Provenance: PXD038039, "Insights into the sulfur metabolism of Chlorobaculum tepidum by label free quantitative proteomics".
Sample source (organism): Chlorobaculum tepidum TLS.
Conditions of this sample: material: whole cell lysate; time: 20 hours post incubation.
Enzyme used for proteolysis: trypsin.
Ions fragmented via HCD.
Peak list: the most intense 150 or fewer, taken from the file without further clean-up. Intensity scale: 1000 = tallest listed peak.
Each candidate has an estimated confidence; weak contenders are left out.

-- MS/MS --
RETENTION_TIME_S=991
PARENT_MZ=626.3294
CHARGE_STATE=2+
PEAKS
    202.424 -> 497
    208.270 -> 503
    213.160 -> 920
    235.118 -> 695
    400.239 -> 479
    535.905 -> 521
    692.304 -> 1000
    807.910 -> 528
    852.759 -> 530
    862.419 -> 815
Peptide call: VLIPHPM(+15.99)DTGR
Confidence: weak
Identified fragments:
213.160  b2
692.304  y6
862.419  y8-64